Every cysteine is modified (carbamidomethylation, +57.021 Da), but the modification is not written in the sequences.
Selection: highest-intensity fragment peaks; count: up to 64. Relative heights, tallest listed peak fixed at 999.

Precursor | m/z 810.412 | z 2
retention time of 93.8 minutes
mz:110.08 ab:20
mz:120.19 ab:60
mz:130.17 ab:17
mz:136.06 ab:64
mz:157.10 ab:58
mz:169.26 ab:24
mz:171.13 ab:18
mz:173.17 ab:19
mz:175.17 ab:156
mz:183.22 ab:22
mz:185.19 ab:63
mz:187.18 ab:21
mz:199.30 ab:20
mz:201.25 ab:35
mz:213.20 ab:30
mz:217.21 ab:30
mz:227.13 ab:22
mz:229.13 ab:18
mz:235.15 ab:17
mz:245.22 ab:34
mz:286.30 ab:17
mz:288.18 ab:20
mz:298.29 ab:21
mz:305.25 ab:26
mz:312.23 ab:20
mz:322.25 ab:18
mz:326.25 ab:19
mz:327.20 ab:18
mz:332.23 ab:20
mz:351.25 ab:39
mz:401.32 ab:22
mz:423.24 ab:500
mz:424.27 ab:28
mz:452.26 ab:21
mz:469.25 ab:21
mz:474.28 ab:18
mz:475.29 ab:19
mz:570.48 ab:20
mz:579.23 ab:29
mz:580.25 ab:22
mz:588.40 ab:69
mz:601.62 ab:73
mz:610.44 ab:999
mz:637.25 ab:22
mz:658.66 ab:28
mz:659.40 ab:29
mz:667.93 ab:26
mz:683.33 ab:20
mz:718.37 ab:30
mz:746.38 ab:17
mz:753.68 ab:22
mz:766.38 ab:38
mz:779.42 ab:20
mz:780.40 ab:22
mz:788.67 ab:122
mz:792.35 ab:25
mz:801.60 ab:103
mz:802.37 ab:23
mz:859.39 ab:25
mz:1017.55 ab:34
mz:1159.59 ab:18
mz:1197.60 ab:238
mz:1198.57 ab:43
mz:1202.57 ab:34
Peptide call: IATDPFVGNLTFFR + a sodium ion in place of a proton (+21.982 Da) (site open) [90%]
Observed mass: 1618.809 Da
Assigned peaks:
* 175.17 = y1
* 322.25 = y2
* 469.25 = y3
* 1197.60 = y10
* 667.93 = y11++
* 718.37 = y12++
* 185.19 = b2
* 423.24 = b4
* 766.38 = b7
* 305.25 = y2-NH3
* 452.26 = y3-NH3
* 779.42 = y6-H2O
* 780.40 = y6-NH3
* 801.60 = prec-H2O++
* 120.19 = imm(F)
* 424.27 = b4 M+1
* 1198.57 = y10 M+1

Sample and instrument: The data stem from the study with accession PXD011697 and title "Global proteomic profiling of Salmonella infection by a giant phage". Sample details: organism: Salmonella enterica serovar Typhimurium; material: cells; medium: M9CA medium with glucose. The sample was digested using trypsin. For these measurements the instrument was Orbitrap Fusion Lumos. Fragments were measured at unit resolution, so match them within 0.5 m/z.